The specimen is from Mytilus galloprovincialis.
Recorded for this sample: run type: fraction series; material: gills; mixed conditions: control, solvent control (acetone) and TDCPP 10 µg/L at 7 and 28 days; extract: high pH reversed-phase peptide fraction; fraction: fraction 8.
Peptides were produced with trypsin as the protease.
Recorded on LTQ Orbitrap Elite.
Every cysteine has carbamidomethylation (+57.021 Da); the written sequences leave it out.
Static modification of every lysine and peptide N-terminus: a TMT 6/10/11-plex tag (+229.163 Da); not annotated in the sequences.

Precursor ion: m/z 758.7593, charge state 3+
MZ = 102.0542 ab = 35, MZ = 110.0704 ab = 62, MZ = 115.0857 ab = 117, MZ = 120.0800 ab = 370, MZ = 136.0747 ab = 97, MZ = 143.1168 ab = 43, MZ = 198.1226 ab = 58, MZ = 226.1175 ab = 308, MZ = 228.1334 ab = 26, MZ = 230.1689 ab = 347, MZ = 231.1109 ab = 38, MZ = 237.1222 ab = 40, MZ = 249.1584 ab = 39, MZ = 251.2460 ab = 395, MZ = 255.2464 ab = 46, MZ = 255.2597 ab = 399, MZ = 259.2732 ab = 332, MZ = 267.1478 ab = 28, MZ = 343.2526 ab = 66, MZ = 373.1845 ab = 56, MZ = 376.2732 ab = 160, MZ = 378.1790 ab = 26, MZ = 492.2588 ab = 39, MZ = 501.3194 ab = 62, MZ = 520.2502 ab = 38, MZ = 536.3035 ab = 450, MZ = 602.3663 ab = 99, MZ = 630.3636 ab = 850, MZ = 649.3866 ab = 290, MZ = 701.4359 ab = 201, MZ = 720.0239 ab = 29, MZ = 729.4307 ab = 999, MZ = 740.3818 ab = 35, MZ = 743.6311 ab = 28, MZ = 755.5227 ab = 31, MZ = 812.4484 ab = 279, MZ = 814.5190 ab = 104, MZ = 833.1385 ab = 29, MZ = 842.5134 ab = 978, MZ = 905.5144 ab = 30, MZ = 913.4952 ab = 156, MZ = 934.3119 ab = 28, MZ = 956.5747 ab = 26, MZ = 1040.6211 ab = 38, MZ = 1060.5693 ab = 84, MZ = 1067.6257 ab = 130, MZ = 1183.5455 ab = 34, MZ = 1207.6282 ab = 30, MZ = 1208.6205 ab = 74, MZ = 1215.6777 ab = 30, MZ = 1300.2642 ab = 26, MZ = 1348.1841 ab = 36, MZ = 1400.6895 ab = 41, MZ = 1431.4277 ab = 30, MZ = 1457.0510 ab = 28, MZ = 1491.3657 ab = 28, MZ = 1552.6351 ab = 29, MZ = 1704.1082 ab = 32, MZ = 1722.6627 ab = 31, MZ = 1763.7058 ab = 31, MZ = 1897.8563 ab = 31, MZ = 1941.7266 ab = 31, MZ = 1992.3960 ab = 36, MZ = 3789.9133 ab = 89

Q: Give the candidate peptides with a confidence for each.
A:
1. LGTEVLPQFFTYLCK, firm, 99%

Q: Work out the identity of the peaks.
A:
* 102.0542 = imm E
* 120.0800 = imm F
* 136.0747 = imm Y
* 198.1226 = internal-PQ-CO
* 226.1175 = internal-PQ
* 230.1689 = whole tag
* 343.2526 = b1
* 373.1845 = internal-PQF
* 376.2732 = y1
* 501.3194 = b3
* 520.2502 = internal-PQFF
* 536.3035 = y2
* 602.3663 = a4
* 630.3636 = b4
* 649.3866 = y3
* 701.4359 = a5
* 729.4307 = b5
* 812.4484 = y4
* 814.5190 = a6
* 842.5134 = b6
* 913.4952 = y5
* 1060.5693 = y6
* 1067.6257 = b8
* 1207.6282 = y7

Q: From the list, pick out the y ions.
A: y1, y2, y3, y4, y5, y6 and y7.

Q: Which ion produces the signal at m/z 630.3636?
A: m/z 630.3636 is assigned as b4, that is, the first 4 residues (LGTE), charge 1+.

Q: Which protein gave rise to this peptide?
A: Prostaglandin-H2 D-isomerase / glutathione transferase (MGAL_10B026013, A0A8B6DV09), residues 123 to 137.